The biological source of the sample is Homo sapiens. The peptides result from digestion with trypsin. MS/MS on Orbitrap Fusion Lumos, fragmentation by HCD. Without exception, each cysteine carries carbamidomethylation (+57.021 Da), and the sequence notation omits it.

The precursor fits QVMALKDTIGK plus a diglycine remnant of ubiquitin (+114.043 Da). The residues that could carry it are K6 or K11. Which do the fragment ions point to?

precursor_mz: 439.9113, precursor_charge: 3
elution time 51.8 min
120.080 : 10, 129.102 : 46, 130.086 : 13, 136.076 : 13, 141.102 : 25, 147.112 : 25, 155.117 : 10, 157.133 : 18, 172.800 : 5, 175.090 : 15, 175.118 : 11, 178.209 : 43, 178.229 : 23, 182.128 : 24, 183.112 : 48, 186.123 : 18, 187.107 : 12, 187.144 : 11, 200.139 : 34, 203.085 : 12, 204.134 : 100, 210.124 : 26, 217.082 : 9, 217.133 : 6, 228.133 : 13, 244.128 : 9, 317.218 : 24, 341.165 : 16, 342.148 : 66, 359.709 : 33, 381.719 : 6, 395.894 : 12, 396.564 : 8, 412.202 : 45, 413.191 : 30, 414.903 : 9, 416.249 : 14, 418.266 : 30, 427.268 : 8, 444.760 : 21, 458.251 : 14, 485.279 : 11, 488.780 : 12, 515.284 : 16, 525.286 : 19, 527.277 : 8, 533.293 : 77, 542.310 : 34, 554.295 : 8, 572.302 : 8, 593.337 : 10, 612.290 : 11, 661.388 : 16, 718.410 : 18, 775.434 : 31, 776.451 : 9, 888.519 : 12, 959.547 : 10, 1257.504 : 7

The modification sits at K6, so the peptide is QVMALK[GG]DTIGK. y2 at 204.134, y4 at 418.266 and y5 at 533.293 can be explained by K6 but not by K11.

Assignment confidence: almost certain, 99%
Assignments:
129.10  y1-H2O
130.09  y1-NH3
147.11  y1
175.09  MA-CO internal
186.12  y2-H2O
187.11  y2-NH3
200.14  a2
203.09  MA internal
204.13  y2
210.12  b2-H2O
217.08  DT internal
228.13  b2
317.22  y3
341.17  b3-H2O
342.15  b3-NH3
412.20  b4-H2O
413.19  b4-NH3
418.27  y4
427.27  ALK[GG] internal
444.76  y7++
515.28  y5-H2O
525.29  b5-H2O
533.29  y5
572.30  LK[GG]DT internal
775.43  y6
888.52  y7
959.55  y8